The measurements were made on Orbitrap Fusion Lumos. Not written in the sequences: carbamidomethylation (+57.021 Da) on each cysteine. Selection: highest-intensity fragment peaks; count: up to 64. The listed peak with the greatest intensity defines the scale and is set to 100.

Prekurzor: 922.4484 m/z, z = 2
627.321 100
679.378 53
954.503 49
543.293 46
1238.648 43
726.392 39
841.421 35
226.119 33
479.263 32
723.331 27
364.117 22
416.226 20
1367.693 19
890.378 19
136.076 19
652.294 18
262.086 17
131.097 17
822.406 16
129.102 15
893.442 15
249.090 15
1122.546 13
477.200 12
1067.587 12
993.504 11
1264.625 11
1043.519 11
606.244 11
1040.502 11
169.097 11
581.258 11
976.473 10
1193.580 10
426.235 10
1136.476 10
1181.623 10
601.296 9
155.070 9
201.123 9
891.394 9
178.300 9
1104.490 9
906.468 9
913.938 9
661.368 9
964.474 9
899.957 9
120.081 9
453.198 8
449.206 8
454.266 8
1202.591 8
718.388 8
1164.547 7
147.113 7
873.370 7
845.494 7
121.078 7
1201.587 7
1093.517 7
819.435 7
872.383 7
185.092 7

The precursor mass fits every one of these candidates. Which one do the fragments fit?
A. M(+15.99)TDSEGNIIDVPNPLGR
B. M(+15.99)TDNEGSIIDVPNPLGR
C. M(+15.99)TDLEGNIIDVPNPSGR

Option C: M(+15.99)TDLEGNIIDVPNPSGR. Matched b and y fragment ions: 2 for A, 2 for B and 13 for C.

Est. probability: 0.99
Labelled peaks: y6 (627.32), y9 (954.50), y12 (1238.65), y7 (726.39), y8 (841.42), b3 (364.12), y4 (416.23), y13 (1367.69), b2 (249.09), b4 (477.20), y10 (1067.59), b5 (606.24), y11 (1181.62), parent-NH3++ (913.94), a4 (449.21), b8-NH3 (873.37), b8-H2O (872.38), b2-CH4SO (185.09)